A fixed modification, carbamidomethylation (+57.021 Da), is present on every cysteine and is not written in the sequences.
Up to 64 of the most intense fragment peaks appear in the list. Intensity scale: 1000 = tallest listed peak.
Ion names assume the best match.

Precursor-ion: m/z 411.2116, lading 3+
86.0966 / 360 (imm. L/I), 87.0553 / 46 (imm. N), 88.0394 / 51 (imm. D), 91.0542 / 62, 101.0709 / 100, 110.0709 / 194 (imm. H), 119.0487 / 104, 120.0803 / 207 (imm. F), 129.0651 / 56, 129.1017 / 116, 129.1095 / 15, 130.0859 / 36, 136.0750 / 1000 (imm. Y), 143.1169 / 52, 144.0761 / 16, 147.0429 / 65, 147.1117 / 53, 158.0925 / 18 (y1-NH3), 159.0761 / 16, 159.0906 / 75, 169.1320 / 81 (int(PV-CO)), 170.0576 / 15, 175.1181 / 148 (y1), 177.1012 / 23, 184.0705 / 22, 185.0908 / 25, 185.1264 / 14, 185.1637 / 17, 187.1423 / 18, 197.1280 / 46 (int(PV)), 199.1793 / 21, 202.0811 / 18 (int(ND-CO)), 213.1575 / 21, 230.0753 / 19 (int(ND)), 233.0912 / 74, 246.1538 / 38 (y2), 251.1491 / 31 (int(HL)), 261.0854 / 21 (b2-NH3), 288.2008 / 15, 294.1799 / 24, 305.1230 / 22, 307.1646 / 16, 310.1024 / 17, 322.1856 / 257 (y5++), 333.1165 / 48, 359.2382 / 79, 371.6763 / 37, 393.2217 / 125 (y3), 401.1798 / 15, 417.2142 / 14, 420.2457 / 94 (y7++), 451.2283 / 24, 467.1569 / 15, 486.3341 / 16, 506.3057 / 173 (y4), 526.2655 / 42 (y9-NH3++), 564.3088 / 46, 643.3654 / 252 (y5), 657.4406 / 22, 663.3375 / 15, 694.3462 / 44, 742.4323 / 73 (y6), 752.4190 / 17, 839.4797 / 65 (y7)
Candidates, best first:
1) YNDPVHLFAR	99%
Molecular formula: C57H82N16O15 | Calculated mass: 1230.6146 Da | Share of listed intensity explained: 69% | Cleavages seen: 7 of 9 | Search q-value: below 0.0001 | Protein: Cell division control protein 73 C-terminal domain-containing protein (PTTT1_LOCUS8496, A0A8J9S3T6) | Protein positions: 389-398 | Protein's organism: Phaeodactylum tricornutum | Order not fixed by the main ion series: Y1-D3

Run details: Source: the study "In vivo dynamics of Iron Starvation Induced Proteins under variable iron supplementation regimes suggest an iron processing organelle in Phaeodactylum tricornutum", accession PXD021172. The sample was prepared from Phaeodactylum tricornutum. Sample conditions: material: cells. Digestion: trypsin. The instrument used was Q Exactive Plus.